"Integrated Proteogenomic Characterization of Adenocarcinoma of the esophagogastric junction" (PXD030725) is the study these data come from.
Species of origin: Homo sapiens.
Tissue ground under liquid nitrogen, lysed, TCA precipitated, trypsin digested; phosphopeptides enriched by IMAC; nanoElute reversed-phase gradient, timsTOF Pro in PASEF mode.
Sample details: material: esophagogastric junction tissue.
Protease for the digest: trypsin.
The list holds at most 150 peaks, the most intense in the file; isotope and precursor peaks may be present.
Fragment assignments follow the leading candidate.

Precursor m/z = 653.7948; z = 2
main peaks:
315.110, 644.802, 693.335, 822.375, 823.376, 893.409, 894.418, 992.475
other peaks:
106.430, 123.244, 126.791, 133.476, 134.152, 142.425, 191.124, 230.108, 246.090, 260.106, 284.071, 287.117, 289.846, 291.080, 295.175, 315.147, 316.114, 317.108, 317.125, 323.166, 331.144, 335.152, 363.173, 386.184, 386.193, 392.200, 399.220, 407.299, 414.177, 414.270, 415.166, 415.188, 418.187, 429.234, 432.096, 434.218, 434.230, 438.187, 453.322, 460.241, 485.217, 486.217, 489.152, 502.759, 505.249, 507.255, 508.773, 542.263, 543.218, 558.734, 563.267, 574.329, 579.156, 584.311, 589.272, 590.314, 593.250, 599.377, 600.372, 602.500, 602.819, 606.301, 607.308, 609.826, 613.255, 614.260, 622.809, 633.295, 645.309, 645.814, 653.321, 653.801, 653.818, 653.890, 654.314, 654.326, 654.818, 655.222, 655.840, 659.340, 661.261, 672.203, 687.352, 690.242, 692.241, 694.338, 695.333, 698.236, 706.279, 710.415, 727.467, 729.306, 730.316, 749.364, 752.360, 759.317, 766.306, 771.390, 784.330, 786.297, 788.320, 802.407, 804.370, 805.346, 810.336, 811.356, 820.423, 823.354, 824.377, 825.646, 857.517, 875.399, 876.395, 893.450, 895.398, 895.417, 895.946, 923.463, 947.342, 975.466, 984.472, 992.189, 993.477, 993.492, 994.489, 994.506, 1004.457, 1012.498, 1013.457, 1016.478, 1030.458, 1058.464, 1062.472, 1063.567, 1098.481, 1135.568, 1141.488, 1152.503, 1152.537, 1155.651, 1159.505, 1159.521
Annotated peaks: y_2 +C(cam)R = 335.152; y_3 +V = 434.218; y_4 +A = 505.249; y_5 +T = 606.301; y_6 +S = 693.335; y_7 +E = 822.375; y_8 +A = 893.409; y_9 +V = 992.475; y_10 +C(cam) = 1152.503; b_3 +(+26)-AGC(cam) = 315.110; b_4 +V = 414.177; b_5 +A = 485.217; b_6 +E = 614.260; y_5-NH3 = 589.272; y_7-H2O = 804.370; y_7-NH3 = 805.346; y_8-H2O = 875.399; y_8-NH3 = 876.395; y_9-NH3 = 975.466; b_8-H2O = 784.330; a_3 = 287.117; a_4 = 386.184; precursor-H2O++ = 644.802; int. C(cam)V = 260.106; int. GC(cam)V = 317.125; int. C(cam)VA = 331.144; b_3 M+1 = 316.114; y_5 M+1 = 607.308; precursor-H2O++ M+1 = 645.309; precursor-H2O++ M+2 = 645.814; y_6 M+1 = 694.338; y_7 M+1 = 823.376; y_7 M+2 = 824.377; y_8 M+1 = 894.418; y_8 M+2 = 895.417; y_9 M+1 = 993.477
ID: (+26)-AGC(cam)VAESTAVC(cam)R
Est. probability: 90%
Also possible: n/a
Calculated monoisotopic mass: 1305.5806 Da
Error: -4.2 ppm
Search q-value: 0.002
Neutral mass: 1305.575 Da
Order taken from the database: A1-G2, C11-R12